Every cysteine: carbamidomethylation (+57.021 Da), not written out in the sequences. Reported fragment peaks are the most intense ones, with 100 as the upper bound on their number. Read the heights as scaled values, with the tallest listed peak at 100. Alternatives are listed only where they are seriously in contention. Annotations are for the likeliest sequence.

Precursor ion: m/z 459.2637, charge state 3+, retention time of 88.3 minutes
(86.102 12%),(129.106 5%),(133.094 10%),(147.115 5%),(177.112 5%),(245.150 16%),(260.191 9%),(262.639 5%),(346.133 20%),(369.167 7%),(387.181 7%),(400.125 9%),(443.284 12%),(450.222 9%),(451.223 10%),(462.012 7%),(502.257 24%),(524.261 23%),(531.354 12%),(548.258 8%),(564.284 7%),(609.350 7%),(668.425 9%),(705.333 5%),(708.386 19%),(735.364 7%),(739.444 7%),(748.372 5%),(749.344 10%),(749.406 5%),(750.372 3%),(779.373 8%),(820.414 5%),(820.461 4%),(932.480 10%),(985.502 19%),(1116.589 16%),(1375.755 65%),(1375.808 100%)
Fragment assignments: 147.115 y1 | 531.354 y5 | 668.425 y6 | 739.444 y7 | 524.261 b4 | 262.639 b4++ | 708.386 b6 | 932.480 b8 | 502.257 b9++ | 1116.589 b10 | 985.502 b9-H2O
Call: TREHLAHSAILK
Match confidence: 0.99
Formula: C60H102N20O17
Calculated mass: 1374.7732 Da
Precursor error: -2.8 ppm
Matched intensity: 28%
Bond coverage: 8 of 11
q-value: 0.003
Observed mass: 1374.769 Da
Order not shown by the fragments: T1-H4

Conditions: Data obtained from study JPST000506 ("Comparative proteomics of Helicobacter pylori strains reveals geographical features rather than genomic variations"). Sample details: organism: Helicobacter pylori. Protease for the digest: trypsin.